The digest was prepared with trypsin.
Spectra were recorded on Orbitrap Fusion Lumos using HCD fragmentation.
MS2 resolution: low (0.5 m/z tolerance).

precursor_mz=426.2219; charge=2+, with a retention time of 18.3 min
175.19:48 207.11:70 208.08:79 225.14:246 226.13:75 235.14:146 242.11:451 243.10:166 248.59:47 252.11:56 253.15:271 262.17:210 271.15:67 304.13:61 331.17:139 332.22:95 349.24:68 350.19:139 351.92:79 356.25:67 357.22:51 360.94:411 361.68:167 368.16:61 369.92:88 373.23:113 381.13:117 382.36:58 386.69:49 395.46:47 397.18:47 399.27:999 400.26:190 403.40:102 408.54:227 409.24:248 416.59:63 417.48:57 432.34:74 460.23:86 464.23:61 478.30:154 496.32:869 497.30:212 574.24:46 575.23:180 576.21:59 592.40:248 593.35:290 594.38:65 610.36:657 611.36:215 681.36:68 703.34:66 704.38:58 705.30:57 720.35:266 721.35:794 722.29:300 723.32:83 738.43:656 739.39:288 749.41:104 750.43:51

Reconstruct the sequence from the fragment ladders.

The precursor sits at m/z 426.2219 with charge 2+, so the neutral mass is 850.429 Da.

y series, read from the C-terminus, starting from water plus a proton (19.018):
y2 262.17: +243.15 = a gap that fits D + K/Q, or E + N, or G + W, or R + S (order open)
y3 399.27: +137.10 = H
y4 496.32: +97.05 = P
y5 610.36: +114.04 = N
y6 738.43: +128.07 = K/Q
From the last y ion to the whole peptide (MH+): 113.01 = L/I

b fragments, read from the N-terminus, starting with one proton (1.007):
b2 242.11: +241.10 = a gap that fits K/Q + L/I (order open)
b3 356.25: +114.14 = N

That gives L(K/Q)NPH[243.15]; these steps do not settle the rest. Any L could be I.

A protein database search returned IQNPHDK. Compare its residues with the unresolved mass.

DK weighs 243.122, for the gap of 243.15.
The whole peptide comes to 850.430 Da, against 850.429 measured.

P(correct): 99%
Ions assigned: 225.14 -> b2-NH3; 242.11 -> b2; 262.17 -> y2; 356.25 -> b3; 369.92 -> y6^2; 399.27 -> y3; 400.26 -> y3 iso1; 478.30 -> y4-H2O; 496.32 -> y4; 497.30 -> y4 iso1; 593.35 -> y5-NH3; 594.38 -> y5-NH3 iso1; 610.36 -> y5; 611.36 -> y5 iso1; 721.35 -> y6-NH3; 722.29 -> y6-NH3 iso1; 738.43 -> y6; 739.39 -> y6 iso1